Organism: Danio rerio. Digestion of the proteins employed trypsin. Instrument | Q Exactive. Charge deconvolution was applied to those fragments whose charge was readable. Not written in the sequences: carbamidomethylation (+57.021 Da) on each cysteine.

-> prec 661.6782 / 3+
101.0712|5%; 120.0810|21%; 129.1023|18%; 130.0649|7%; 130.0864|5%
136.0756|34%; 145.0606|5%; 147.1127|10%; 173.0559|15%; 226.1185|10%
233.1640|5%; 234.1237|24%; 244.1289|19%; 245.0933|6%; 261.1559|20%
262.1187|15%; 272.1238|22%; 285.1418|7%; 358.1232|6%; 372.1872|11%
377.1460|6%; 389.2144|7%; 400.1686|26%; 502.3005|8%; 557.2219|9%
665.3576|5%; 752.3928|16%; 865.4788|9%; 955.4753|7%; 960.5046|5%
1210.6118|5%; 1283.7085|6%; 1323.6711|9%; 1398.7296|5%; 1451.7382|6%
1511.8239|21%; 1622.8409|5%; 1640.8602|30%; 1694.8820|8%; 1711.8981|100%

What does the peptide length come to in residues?
The peptide has 17 residues.

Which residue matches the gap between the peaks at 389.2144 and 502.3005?
The spacing of 113.0861 matches leucine or isoleucine (L/I), whose residue mass is 113.0841.

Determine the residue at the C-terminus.
It is lysine (K).

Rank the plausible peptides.
DGVAELDRVYLSYLQNK
Conf.: very strong, 99%

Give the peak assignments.
m/z 101.0712: immonium Q
m/z 129.1023: y1-H2O
m/z 130.0864: y1-NH3
m/z 136.0756: immonium Y
m/z 145.0606: a2
m/z 147.1127: y1
m/z 173.0559: b2
m/z 244.1289: a3
m/z 261.1559: y2
m/z 272.1238: b3
m/z 372.1872: y3-NH3
m/z 389.2144: y3
m/z 502.3005: y4
m/z 665.3576: y5
m/z 752.3928: y6
m/z 865.4788: y7
m/z 955.4753: b9
m/z 1283.7085: y10
m/z 1398.7296: y11
m/z 1511.8239: y12
m/z 1622.8409: y13-H2O
m/z 1640.8602: y13
m/z 1694.8820: y14-NH3
m/z 1711.8981: y14